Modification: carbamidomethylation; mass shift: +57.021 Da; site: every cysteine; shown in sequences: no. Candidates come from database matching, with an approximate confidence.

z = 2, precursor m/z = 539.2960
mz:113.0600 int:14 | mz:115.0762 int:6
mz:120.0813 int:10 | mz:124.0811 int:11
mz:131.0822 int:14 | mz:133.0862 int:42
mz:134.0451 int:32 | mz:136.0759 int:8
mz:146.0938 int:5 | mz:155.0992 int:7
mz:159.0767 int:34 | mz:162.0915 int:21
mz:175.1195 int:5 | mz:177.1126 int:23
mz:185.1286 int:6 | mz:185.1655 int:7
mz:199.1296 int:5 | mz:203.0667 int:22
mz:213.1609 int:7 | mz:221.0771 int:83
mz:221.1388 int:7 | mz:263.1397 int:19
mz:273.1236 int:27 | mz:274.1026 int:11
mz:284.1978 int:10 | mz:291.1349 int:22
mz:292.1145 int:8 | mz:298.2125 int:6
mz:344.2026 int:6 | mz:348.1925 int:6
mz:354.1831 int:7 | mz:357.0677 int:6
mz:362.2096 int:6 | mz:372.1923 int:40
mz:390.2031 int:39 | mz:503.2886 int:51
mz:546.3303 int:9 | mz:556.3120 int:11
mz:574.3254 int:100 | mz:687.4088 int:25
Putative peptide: [Acetyl]-FTVIALVASD
Conf.: probable
Modified residues: acetylation on the N-terminus
Molecular formula: C50H80N10O16
Share of listed intensity explained: 80%
Bonds covered: 8 of 9
From protein: Ubiquitin carboxyl-terminal hydrolase (101746072, E5EVW1)
Location: 221-230
Observed mass: 1076.577 Da
Order not shown by the fragments: F1-T2
Ions assigned:
574.3254  b5
221.0771  y2
503.2886  b4
372.1923  b3-H2O
390.2031  b3
159.0767  internal AS
134.0451  y1
273.1236  b2-H2O
687.4088  b6
203.0667  y2-H2O
291.1349  b2
162.0915  a1
263.1397  a2
131.0822  internal AS-CO
556.3120  b5-H2O
274.1026  y3-H2O
120.0813  imm. F
284.1978  internal VIA
546.3303  a5
292.1145  y3
213.1609  internal VI
185.1655  internal VI-CO
185.1286  internal IA
298.2125  internal IAL
362.2096  a3

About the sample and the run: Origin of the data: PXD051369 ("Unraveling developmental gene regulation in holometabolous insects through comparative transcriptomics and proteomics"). Organism of origin: Bombyx mori. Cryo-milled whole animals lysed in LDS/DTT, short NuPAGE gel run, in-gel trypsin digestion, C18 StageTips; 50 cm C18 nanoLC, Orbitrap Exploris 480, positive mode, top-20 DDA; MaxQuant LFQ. The sample: material: whole animal; time: egg, freshly laid (white); stage: egg. The peptides result from digestion with trypsin. Instrument used: Orbitrap Exploris 480. Fragmentation used: HCD.